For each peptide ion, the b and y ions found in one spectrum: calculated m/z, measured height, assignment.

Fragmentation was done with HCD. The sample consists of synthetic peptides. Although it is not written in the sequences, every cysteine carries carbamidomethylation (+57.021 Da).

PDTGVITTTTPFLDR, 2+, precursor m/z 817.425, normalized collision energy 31
175.119 ... 16 <y1>
213.087 ... 25 <b2>
290.146 ... 3 <y2>
314.135 ... 30 <b3>
371.156 ... 28 <b4>
403.230 ... 3 <y3>
470.225 ... 55 <b5>
550.298 ... 2 <y4>
583.309 ... 19 <b6>
647.351 ... 26 <y5>
684.356 ... 5 <b7>
748.399 ... 13 <y6>
785.404 ... 5 <b8>
849.446 ... 23 <y7>
950.494 ... 38 <y8>
1051.542 ... 100 <y9>
1164.626 ... 94 <y10>
1263.694 ... 9 <y11>
1320.716 ... 13 <y12>
1421.763 ... 11 <y13>
1536.790 ... 7 <y14>

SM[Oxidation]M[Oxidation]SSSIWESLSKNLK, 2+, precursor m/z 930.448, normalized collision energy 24
147.113 ... 44 <y1>
235.075 ... 30 <b2>
260.197 ... 18 <y2>
374.240 ... 21 <y3>
469.142 ... 19 <b4>
556.174 ... 13 <b5>
589.367 ... 40 <y5>
789.483 ... 37 <y7>
813.414 ... 91 <y14++>
857.395 ... 30 <b15++>
918.525 ... 41 <y8>
1104.605 ... 100 <y9>
1217.689 ... 21 <y10>
1304.721 ... 27 <y11>
1391.753 ... 36 <y12>
1478.785 ... 20 <y13>

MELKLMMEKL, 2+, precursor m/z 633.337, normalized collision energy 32
132.102 ... 17 <y1>
260.197 ... 52 <y2>
261.090 ... 100 <b2>
374.174 ... 22 <b3>
389.239 ... 12 <y3>
446.753 ... 8 <y7++>
502.269 ... 16 <b4>
503.295 ... 13 <y8++>
520.280 ... 19 <y4>
615.353 ... 29 <b5>
651.320 ... 22 <y5>
746.394 ... 42 <b6>
764.404 ... 32 <y6>
877.434 ... 13 <b7>
892.499 ... 32 <y7>
1005.583 ... 30 <y8>
1006.477 ... 9 <b8>
1134.626 ... 10 <y9>

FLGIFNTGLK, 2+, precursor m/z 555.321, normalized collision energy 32
147.113 ... 2 <y1>
260.197 ... 1 <y2>
261.160 ... 23 <b2>
317.218 ... 6 <y3>
318.181 ... 17 <b3>
340.192 ... 1 <y6++>
396.734 ... 1 <y7++>
418.266 ... 8 <y4>
431.265 ... 1 <b4>
481.787 ... 1 <y9++>
532.309 ... 9 <y5>
679.377 ... 35 <y6>
792.461 ... 7 <y7>
849.483 ... 100 <y8>
962.567 ... 10 <y9>

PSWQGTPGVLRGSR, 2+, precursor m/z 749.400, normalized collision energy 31
175.119 ... 100 <y1>
185.092 ... 23 <b2>
319.172 ... 40 <y3>
371.171 ... 27 <b3>
421.254 ... 18 <y8++>
471.778 ... 7 <y9++>
475.274 ... 7 <y4>
499.230 ... 35 <b4>
564.318 ... 18 <y11++>
657.357 ... 72 <y12++>
700.873 ... 48 <y13++>
841.500 ... 70 <y8>
942.548 ... 8 <y9>
999.569 ... 42 <y10>
1127.628 ... 18 <y11>
1179.627 ... 8 <b11>
1323.680 ... 19 <b13>

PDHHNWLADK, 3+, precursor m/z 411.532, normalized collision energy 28
147.113 ... 70 <y1>
213.087 ... 35 <b2>
223.634 ... 1 <y4++>
244.106 ... 20 <b4++>
262.140 ... 58 <y2>
301.128 ... 54 <b5++>
316.674 ... 4 <y5++>
333.177 ... 100 <y3>
350.146 ... 40 <b3>
373.695 ... 6 <y6++>
394.167 ... 79 <b6++>
442.225 ... 42 <y7++>
446.261 ... 91 <y4>
450.709 ... 37 <b7++>
486.228 ... 24 <b8++>
487.205 ... 25 <b4>
510.754 ... 85 <y8++>
543.741 ... 28 <b9++>
568.268 ... 78 <y9++>
601.248 ... 32 <b5>
632.340 ... 39 <y5>
746.383 ... 29 <y6>
787.327 ... 19 <b6>
883.442 ... 20 <y7>
900.411 ... 2 <b7>

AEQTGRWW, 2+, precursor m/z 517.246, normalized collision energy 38
201.087 ... 37 <b2>
205.097 ... 23 <y1>
329.146 ... 5 <b3>
391.176 ... 13 <y2>
547.278 ... 5 <y3>
604.299 ... 63 <y4>
643.316 ... 11 <b6>
705.347 ... 100 <y5>
833.405 ... 80 <y6>
962.448 ... 5 <y7>

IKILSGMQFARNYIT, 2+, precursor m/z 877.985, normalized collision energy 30
120.066 ... 1 <y1>
233.150 ... 5 <y2>
242.186 ... 100 <b2>
355.270 ... 89 <b3>
468.354 ... 16 <b4>
555.386 ... 8 <b5>
612.408 ... 2 <b6>
623.360 ... 2 <b11++>
666.357 ... 13 <y5>
680.382 ... 10 <b12++>
737.394 ... 14 <y6>
743.448 ... 6 <b7>
761.914 ... 40 <b13++>
818.456 ... 21 <b14++>
821.443 ... 18 <y14++>
871.507 ... 4 <b8>
884.462 ... 18 <y7>
1012.521 ... 17 <y8>
1018.575 ... 2 <b9>
1089.613 ... 3 <b10>
1143.562 ... 12 <y9>
1200.583 ... 42 <y10>
1245.714 ... 3 <b11>
1287.615 ... 76 <y11>
1359.757 ... 2 <b12>
1400.699 ... 58 <y12>
1513.783 ... 45 <y13>
1522.820 ... 3 <b13>

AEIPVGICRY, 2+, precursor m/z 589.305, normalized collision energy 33
182.081 ... 1 <y1>
201.087 ... 47 <b2>
314.171 ... 4 <b3>
338.182 ... 1 <y2>
384.197 ... 1 <y6++>
411.224 ... 1 <b4>
432.723 ... 53 <y7++>
489.266 ... 5 <y8++>
498.213 ... 7 <y3>
510.292 ... 1 <b5>
567.314 ... 1 <b6>
611.297 ... 3 <y4>
668.318 ... 53 <y5>
680.398 ... 1 <b7>
767.387 ... 19 <y6>
864.440 ... 100 <y7>
977.524 ... 5 <y8>
1106.566 ... 1 <y9>